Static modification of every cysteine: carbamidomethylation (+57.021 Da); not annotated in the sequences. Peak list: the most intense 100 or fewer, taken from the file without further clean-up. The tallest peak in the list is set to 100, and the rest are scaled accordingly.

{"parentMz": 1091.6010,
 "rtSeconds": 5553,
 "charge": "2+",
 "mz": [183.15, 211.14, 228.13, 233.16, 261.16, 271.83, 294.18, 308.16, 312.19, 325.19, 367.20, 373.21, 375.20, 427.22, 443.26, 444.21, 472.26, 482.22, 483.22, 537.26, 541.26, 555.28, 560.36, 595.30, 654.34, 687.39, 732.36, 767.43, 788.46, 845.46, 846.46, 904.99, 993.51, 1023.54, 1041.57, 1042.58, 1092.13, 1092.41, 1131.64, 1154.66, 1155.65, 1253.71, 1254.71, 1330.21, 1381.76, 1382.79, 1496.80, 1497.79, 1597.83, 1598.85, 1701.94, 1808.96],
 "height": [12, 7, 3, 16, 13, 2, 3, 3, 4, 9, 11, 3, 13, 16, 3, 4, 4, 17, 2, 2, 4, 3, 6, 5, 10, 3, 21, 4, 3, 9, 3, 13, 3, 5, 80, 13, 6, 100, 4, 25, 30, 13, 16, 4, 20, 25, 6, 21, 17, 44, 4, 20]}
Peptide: FLNPITDGAVLPVLHLN(deam)GYK (prob. 99%)
Modified residues: deamidation on N17 | Elemental formula: C103H160N24O28 | Theoretical neutral mass: 2181.1834 Da | Cleavages seen: 14 of 19 | From protein: Phosphoketolase (SMACR_06396, A0A8S8ZI62) | Position in protein: 209-228 | Neutral mass: 2181.187 Da
What each peak is: int PI-CO = 183.15, int PI = 211.14, int LN = 228.13, a2 = 233.16, b2 = 261.16, int PIT-H2O = 294.18, int PIT = 312.19, int LNP = 325.19, y3 = 367.20, b3 = 375.20, int PITD = 427.22, b4 = 472.26, y4 = 482.22, y4 iso1 = 483.22, int PITDGA = 555.28, y5 = 595.30, y6 = 732.36, y7 = 845.46, y7 iso1 = 846.46, y9 = 1041.57, y9 iso1 = 1042.58, y10 = 1154.66, y11 = 1253.71, y11 iso1 = 1254.71, y13 = 1381.76, y14 = 1496.80, y15 = 1597.83

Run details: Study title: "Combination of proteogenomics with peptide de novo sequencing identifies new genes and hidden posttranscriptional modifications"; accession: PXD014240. Sample source (organism): Sordaria macrospora. The sample: strain: R19027 (wild type); genotype: wild type; genome: PRJNA391581; material: mycelium; time: 7 days; medium: BMM liquid medium; method: trypsin digestion, pH 8. The peptides come from proteins digested with trypsin.